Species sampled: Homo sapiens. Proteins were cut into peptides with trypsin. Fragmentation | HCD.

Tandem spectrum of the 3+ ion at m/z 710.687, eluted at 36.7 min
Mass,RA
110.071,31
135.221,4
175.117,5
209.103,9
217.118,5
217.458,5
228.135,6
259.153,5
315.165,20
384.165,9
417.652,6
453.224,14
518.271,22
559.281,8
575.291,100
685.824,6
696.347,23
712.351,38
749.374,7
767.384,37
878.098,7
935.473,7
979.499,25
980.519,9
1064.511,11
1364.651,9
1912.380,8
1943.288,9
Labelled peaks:
| m/z | ion |
|---|---|
| 175.117 | y1 +R |
| 518.271 | y6 |
| 575.291 | y7 +G |
| 712.351 | y8 +H |
| 979.499 | y11 +PGL |
| 228.135 | b3 +GGL |
| 315.165 | b4 +S |
| 559.281 | b6 +PF |
| 696.347 | b7 +H |
| 767.384 | b8 +A |
| 935.473 | b10 +PA |
| 1064.511 | b11 +Q[+0.9840] |
| 749.374 | b8-H2O |
| 209.103 | int. HA |
| 453.224 | int. PFHA |
| 110.071 | Imm-H |
Top hit: GGLSPFHAPAQ[+0.9840]SPGLHGGAAGSR
Reliability: confident, 99%
Other candidates: -
Modified residues: deamidation on Q11 | Chemical formula: C92H140N30O29 | Theoretical neutral mass: 2129.0402 Da | Matched intensity: 81% | From protein: Serine/threonine-protein kinase SIK1 (SIK1, P57059) | Protein positions: 623-645 | Protein's organism: Homo sapiens | Neutral mass: 2129.039 Da